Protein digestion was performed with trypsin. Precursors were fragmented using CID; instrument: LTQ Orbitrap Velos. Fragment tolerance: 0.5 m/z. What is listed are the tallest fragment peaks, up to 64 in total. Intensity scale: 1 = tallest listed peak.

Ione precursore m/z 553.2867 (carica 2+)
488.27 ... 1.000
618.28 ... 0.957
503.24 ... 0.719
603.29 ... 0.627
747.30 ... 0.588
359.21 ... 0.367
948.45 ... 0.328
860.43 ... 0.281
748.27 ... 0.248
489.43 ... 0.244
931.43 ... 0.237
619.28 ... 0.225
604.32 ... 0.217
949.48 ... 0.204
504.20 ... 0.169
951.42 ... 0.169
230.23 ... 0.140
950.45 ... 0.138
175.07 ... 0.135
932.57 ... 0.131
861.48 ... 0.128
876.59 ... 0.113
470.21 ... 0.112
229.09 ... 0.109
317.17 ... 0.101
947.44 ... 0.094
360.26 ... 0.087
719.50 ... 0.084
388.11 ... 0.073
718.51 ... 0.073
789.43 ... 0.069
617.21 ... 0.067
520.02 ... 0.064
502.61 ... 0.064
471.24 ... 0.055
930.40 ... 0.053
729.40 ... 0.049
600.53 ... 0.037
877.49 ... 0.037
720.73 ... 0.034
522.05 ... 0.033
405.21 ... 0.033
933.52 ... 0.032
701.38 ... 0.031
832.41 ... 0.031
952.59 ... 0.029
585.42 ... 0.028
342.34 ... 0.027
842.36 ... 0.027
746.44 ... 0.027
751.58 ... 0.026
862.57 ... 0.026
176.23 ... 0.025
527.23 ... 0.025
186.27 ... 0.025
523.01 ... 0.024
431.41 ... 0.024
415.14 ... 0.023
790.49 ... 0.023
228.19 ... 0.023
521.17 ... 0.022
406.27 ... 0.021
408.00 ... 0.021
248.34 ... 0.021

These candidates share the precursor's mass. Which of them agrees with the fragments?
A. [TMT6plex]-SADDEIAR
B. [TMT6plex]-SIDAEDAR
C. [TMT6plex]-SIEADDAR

(A)
How many b and y ions match? 13 for A, 5 for B and 5 for C.

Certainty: confident
Annotated peaks:
175.07 y1+
228.19 y2-H2O+
229.09 y2-NH3+
317.17 b1+
359.21 y3+
388.11 b2+
470.21 y4-H2O+
488.27 y4+
489.43 y4+ isotope
503.24 b3+
504.20 b3+ isotope
603.29 y5+
604.32 y5+ isotope
618.28 b4+
619.28 b4+ isotope
701.38 y6-NH3+
747.30 b5+
748.27 b5+ isotope
789.43 y7+
790.49 y7+ isotope
832.41 a6+
842.36 b6-H2O+
860.43 b6+
861.48 b6+ isotope
931.43 b7+
932.57 b7+ isotope